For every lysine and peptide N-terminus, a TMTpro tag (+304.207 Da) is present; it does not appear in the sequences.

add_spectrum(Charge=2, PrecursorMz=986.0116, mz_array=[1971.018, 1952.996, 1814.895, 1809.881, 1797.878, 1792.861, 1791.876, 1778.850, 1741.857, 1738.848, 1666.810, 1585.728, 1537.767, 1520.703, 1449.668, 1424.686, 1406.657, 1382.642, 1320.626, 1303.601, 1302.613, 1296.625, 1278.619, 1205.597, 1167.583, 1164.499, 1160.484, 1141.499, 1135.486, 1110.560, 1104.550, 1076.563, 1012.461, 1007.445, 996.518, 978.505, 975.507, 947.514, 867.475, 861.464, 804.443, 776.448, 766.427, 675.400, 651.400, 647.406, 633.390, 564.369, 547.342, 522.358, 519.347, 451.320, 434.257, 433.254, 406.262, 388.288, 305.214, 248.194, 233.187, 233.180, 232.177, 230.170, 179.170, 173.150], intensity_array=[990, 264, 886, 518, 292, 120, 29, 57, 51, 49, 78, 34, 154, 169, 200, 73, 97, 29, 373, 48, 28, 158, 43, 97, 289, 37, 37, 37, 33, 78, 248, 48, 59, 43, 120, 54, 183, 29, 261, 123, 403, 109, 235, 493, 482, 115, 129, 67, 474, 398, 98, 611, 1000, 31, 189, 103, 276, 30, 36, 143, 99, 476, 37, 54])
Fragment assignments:
451.320	y1
522.358	y2
651.400	y3
766.427	y4
867.475	y5
996.518	y6
1110.560	y7
1167.583	y8
1296.625	y9
1424.686	y10
1537.767	y11
434.257	b1
547.342	b2
675.400	b3
804.443	b4
861.464	b5
975.507	b6
1104.550	b7
1205.597	b8
1320.626	b9
1449.668	b10
1520.703	b11
633.390	y3-H2O
978.505	y6-H2O
1278.619	y9-H2O
1302.613	b9-H2O
1303.601	b9-NH3
406.262	a1
519.347	a2
647.406	a3
776.448	a4
947.514	a6
1971.018	precursor
305.214	tag ion
Suggested sequence: ELQEGNETDEAK (confidence 99%)
Backbone bonds with an ion: 11 of 11
Protein match: Sodium channel protein type 7 subunit alpha (SCN7A, Q01118)
Protein's organism: Homo sapiens

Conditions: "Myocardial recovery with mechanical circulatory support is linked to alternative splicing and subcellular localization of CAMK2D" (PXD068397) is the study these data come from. The analysed material came from Homo sapiens. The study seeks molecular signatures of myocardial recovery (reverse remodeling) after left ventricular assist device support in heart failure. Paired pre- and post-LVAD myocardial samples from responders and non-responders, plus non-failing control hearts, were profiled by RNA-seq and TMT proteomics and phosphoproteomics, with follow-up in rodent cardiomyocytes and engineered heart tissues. Digestion enzyme: trypsin. These spectra were measured on Q Exactive HF-X. The software merged each recognised isotope cluster into one peak at charge 1.